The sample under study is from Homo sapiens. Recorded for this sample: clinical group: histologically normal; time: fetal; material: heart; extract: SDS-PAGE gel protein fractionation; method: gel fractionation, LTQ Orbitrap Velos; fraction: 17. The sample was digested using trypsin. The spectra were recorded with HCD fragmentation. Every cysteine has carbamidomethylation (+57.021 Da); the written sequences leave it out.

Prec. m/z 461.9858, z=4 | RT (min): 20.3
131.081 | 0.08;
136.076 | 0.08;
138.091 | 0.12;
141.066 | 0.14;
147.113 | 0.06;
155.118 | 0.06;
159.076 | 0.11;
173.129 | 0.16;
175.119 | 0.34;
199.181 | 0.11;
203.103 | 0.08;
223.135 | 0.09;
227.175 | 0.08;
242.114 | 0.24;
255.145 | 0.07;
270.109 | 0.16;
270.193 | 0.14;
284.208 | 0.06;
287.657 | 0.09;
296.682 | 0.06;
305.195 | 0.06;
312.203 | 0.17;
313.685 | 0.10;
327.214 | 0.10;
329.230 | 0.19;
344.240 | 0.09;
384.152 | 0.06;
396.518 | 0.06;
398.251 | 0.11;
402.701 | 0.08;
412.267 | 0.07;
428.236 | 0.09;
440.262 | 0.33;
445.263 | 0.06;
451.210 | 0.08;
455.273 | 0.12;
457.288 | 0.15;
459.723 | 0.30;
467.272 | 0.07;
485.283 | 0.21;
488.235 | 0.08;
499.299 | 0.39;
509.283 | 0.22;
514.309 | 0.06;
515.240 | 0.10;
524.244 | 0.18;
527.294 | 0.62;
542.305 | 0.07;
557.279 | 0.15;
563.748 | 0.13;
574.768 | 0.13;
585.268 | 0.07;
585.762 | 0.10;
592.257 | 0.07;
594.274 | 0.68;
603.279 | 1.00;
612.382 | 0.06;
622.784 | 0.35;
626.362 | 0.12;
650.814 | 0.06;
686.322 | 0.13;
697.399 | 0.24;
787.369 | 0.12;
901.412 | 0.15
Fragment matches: 603.279: y10^2, 594.274: y10-H2O^2, 527.294: b4, 499.299: a4, 175.119: y1, 440.262: b3, 459.723: y7^2, 697.399: b6, 509.283: b4-H2O, 524.244: y8^2, 312.203: b2, 901.412: y7-NH3, 557.279: y4-NH3, 141.066: int(GT-H2O), 574.768: y9^2, 686.322: y5-NH3, 787.369: y6-NH3, 159.076: int(GT), 515.240: y8-H2O^2, 223.135: y3^2, 287.657: y4^2, 428.236: y3-NH3, 402.701: y6^2, 131.081: int(GT-CO), 451.210: y7-NH3^2, 412.267: a3, 255.145: b4-H2O^2, 650.814: y11-H2O^2, 284.208: a2, 445.263: y3
Hits:
1. (ac)-RLQSIGTENTEENRR - 99%
Theoretical neutral mass: 1843.9137 Da | Share of listed intensity explained: 63% | Neutral mass: 1843.914 Da | Stretches of unproven order: R1-L2, T10-E11, N13-R14